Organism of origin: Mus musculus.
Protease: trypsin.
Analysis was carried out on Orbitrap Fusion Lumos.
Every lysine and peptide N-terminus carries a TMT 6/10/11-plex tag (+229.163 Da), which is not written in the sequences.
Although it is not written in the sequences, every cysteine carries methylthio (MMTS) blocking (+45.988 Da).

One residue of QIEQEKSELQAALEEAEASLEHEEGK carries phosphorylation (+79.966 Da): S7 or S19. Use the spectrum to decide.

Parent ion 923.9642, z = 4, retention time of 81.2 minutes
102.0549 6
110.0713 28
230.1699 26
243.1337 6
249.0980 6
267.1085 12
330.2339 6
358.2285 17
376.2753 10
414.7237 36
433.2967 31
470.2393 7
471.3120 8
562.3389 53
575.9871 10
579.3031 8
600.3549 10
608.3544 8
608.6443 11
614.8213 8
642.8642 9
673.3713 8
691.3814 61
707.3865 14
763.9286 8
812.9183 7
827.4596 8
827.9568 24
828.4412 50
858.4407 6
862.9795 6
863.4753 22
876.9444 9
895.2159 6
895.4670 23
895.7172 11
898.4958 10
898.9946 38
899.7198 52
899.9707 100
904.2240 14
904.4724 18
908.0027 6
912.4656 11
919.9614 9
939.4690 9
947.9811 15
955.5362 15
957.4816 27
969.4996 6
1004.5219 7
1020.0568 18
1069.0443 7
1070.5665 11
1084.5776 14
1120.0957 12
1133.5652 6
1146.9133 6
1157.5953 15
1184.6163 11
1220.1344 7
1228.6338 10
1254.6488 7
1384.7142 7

When tested against y8(2+) at 579.3031, y9(2+) at 614.8213 and y8 at 1157.5953, the placement at S7 holds and the placement at S19 does not. The modification is on S7: QIEQEKS(ph)ELQAALEEAEASLEHEEGK.

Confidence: confident, 99%
Fragment ions: 691.3814 is y4, 562.3389 is y3, 828.4412 is y5, 414.7237 is y5(2+), 433.2967 is y2, 110.0713 is immonium H, 957.4816 is y6, 230.1699 is whole tag, 358.2285 is b1, 1157.5953 is y8, 267.1085 is int(EH), 1070.5665 is y7, 898.4958 is b12-H3PO4(2+), 600.3549 is b3, 376.2753 is y1, 1228.6338 is y9, 939.4690 is y6-H2O, 827.4596 is b10-H3PO4(2+), 579.3031 is y8(2+), 614.8213 is y9(2+), 673.3713 is y4-H2O, 471.3120 is b2, 470.2393 is y6-H2O(2+), 102.0549 is immonium E, 249.0980 is int(EH-H2O), 243.1337 is int(IE), 862.9795 is b11-H3PO4(2+), 330.2339 is a1